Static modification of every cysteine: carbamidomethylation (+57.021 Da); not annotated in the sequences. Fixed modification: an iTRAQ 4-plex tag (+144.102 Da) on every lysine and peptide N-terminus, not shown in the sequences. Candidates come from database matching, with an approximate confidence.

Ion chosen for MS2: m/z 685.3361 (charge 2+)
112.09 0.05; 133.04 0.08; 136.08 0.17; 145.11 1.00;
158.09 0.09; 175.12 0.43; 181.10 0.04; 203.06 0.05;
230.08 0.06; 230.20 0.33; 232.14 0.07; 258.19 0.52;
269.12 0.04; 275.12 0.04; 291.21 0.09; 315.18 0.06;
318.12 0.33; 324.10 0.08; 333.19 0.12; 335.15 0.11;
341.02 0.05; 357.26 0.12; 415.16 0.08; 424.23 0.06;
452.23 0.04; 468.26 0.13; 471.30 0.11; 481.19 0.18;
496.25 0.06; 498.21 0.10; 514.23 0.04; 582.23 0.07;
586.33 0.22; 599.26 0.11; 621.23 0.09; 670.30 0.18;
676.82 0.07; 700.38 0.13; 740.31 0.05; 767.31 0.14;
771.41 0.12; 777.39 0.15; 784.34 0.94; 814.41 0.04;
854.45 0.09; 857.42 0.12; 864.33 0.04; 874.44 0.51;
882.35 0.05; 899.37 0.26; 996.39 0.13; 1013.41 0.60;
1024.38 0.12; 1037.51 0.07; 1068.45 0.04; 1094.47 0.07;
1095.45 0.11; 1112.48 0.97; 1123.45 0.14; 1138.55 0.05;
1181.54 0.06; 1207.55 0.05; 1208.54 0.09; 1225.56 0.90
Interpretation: IVNDNATYCR
Estimated confidence: 0.99
Modified residues: only the fixed ones
Molecular formula: C54[13C]3H92N17[15N]O19S
Calculated monoisotopic mass: 1368.6578 Da
Explained intensity: 70%
Cleavages seen: 9 of 9
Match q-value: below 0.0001
Stretches of unproven order: none
Matched peaks: Imm-R-NH3 at 112.09, Imm-C(cam) at 133.04, Imm-Y at 136.08, tag ion at 145.11, y1-NH3 at 158.09, y1 at 175.12, int. ND at 230.08, a1 at 230.20, b1 at 258.19, y2-NH3 at 318.12, int. YC at 324.10, y2 at 335.15, b2 at 357.26, int. NDNA at 415.16, b3 at 471.30, y3-NH3 at 481.19, y3 at 498.21, y4-NH3 at 582.23, b4 at 586.33, y4 at 599.26, y5 at 670.30, precursor-NH3²⁺ at 676.82, b5 at 700.38, y6-NH3 at 767.31, b6 at 771.41, y6 at 784.34, b7-H2O at 854.45, y7-NH3 at 882.35, y7 at 899.37, y8-NH3 at 996.39, y8 at 1013.41, y9-H2O at 1094.47, y9-NH3 at 1095.45, y9 at 1112.48

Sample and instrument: The sample material stems from Mus musculus. The sample: material: sperm; itraq mix: Cmtm4 knockout and wild type. For digestion, trypsin was used. Data were collected on Q Exactive.